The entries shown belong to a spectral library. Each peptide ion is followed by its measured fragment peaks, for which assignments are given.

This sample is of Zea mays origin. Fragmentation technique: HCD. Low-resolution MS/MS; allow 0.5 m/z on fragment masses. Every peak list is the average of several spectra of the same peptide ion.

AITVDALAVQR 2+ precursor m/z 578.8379
136.09: 20;
157.07: 79 a2 or y1-H2O;
173.11: 59;
207.06: 6;
215.15: 8;
227.07: 9;
283.15: 5;
300.12: 10;
305.11: 4;
316.08: 17;
340.16: 5;
351.16: 3;
372.16: 5;
379.11: 8;
385.13: 7;
473.27: 34 y4;
474.20: 11 y4 M+1;
535.50: 5;
586.29: 28 y5;
658.25: 17;
677.89: 4;
755.37: 5;
772.38: 100 y7;
773.36: 34 y7 M+1;
803.22: 3;
871.44: 38 y8;
872.42: 14 y8 M+1;
972.49: 66 y9;
973.46: 37 y9 M+1
Posterior probability: 0.99

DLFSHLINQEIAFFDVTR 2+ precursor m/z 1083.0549
129.40: 29;
136.05: 24;
175.15: 20 y1;
197.19: 16;
201.17: 20 a2;
225.21: 19;
229.24: 17 b2;
251.18: 21;
338.25: 14;
375.29: 41 y3;
376.38: 23;
485.32: 16;
490.39: 19 y4;
554.41: 15;
566.45: 14;
572.47: 51;
573.50: 18;
582.35: 51 b5-H2O;
583.39: 23 b5-H2O M+1;
599.58: 15 b10^2+;
600.37: 61 b5;
601.31: 15 b5 M+1;
637.41: 22 y5;
685.50: 28 a6;
686.51: 14;
695.55: 18 b6-H2O;
713.50: 84 b6;
714.45: 32 b6 M+1;
784.55: 24 y6;
826.57: 46 b7;
827.62: 21 b7 M+1;
852.28: 44 y14^2+;
855.53: 43 y7;
856.55: 26 y7 M+1;
895.65: 33 y15^2+;
940.54: 16 b8;
968.64: 42 y8;
969.55: 27 y8 M+1;
1025.83: 19 y17^2+;
1066.51: 14;
1068.59: 15 b9;
1074.87: 29;
1075.63: 15;
1097.59: 34 y9;
1098.53: 24 y9 M+1;
1146.71: 14;
1197.72: 21 b10;
1198.70: 14 b10 M+1;
1208.73: 19 y10-NH3;
1225.65: 28 y10;
1226.71: 18 y10 M+1;
1310.65: 14 b11;
1311.65: 14 b11 M+1;
1322.74: 18 y11-NH3;
1323.81: 17 y11-NH3 M+1;
1339.74: 95 y11;
1340.73: 85 y11 M+1;
1341.81: 21;
1452.85: 100 y12;
1453.87: 100 y12 M+1;
1454.89: 19;
1565.92: 62 y13;
1566.93: 53 y13 M+1;
1567.98: 19
Posterior probability: 0.99

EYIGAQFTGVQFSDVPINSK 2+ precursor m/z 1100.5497
129.35: 12;
136.00: 9;
147.18: 7 y1;
175.21: 8;
247.29: 6;
257.11: 6;
258.18: 6;
265.14: 14 a2;
275.10: 6 b2-H2O;
293.16: 15 b2;
325.23: 9;
331.19: 7 y3-NH3;
348.27: 20 y3;
359.16: 7;
360.27: 6;
370.22: 7;
377.32: 6;
388.25: 9 b3-H2O;
412.32: 7;
445.27: 12 b4-H2O;
461.27: 8 y4;
478.26: 7;
488.32: 9;
506.26: 11 a5;
516.30: 11 b5-H2O;
534.36: 8 b5;
540.34: 7 y5-H2O;
541.38: 14 y5-NH3;
558.40: 100 y5;
559.39: 31 y5 M+1;
560.32: 7;
600.52: 7;
619.37: 11;
644.45: 8 b6-H2O;
657.52: 15 y6;
658.42: 7 y6 M+1;
662.37: 6 b6;
688.46: 7;
690.39: 11;
743.54: 7;
791.51: 6 b7-H2O;
803.59: 10;
859.54: 13 y8;
943.65: 13;
1006.68: 11 y9;
1007.65: 8 y9 M+1;
1052.71: 21;
1058.67: 52;
1084.60: 51;
1092.01: 7;
1117.64: 10 y10-NH3;
1134.67: 13 y10;
1135.74: 6 y10 M+1;
1233.77: 6 y11;
1267.72: 8;
1290.70: 16 y12;
1291.81: 9 y12 M+1;
1380.78: 7;
1391.80: 17 y13;
1392.80: 11 y13 M+1;
1514.88: 7;
1538.94: 10 y14;
1539.96: 7 y14 M+1;
1564.96: 7
Posterior probability: 0.99

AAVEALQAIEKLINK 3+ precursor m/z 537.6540
129.59: 46;
136.04: 56;
137.27: 27;
143.02: 64 b2;
147.25: 26 y1;
157.09: 23;
173.10: 20;
175.19: 35;
185.26: 18;
192.14: 22;
197.29: 26;
201.20: 46;
215.20: 35;
229.19: 35;
233.19: 94;
242.26: 35 b3;
243.20: 20;
244.18: 20;
261.13: 67 y2;
296.15: 19;
300.20: 36;
313.25: 39;
330.18: 21;
371.13: 19 b4;
374.28: 30 y3;
383.24: 35;
384.34: 20;
424.18: 19 b5-H2O;
441.24: 30;
442.43: 22;
464.89: 31 y8^2+;
477.99: 34;
487.33: 38 y4;
490.35: 21;
495.02: 22;
512.27: 26;
519.42: 21;
520.20: 48;
585.45: 37 y10^2+;
613.41: 81;
615.40: 30 y5;
621.04: 99 y11^2+;
676.68: 26;
685.49: 81 y12^2+;
700.83: 26;
716.63: 25;
734.93: 27 y13^2+;
744.63: 38 y6;
766.14: 20;
776.56: 48;
814.24: 27;
823.19: 91;
857.69: 42 y7;
877.50: 62;
878.72: 53;
887.64: 100;
888.50: 31;
911.56: 22 y8-NH3;
928.69: 71 y8;
929.64: 19 y8 M+1;
940.41: 20;
944.26: 25;
1039.58: 21;
1056.66: 32 y9
Posterior probability: 0.99